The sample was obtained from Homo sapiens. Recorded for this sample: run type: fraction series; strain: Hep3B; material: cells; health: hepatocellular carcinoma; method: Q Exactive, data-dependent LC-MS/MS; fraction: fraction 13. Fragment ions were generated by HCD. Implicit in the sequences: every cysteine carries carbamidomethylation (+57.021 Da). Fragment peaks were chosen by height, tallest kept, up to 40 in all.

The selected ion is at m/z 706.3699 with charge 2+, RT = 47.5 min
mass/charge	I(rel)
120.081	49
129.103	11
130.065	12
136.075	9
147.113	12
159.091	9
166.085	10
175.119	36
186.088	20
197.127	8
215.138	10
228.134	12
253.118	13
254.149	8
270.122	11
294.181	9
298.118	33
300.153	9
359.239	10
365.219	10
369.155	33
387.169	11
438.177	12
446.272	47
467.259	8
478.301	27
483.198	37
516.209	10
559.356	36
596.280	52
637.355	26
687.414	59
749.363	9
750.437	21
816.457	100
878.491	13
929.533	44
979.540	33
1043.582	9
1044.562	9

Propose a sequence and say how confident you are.
(-17.03)-QWANLEQLSAIR
P(correct): 99%
Other contenders: -

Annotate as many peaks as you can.
m/z 159.09: imm W
m/z 175.12: y1
m/z 186.09: int(AN)
m/z 228.13: int(NL)
m/z 270.12: a2
m/z 298.12: b2
m/z 359.24: y3
m/z 369.16: b3
m/z 446.27: y4
m/z 483.20: b4
m/z 559.36: y5
m/z 596.28: b5
m/z 687.41: y6
m/z 816.46: y7
m/z 929.53: y8
m/z 1043.58: y9

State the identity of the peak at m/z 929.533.
m/z 929.533 is labelled y8, which refers to the last 8 residues (LEQLSAIR), charge 1+.

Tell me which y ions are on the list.
y1, y3, y4, y5, y6, y7, y8 and y9.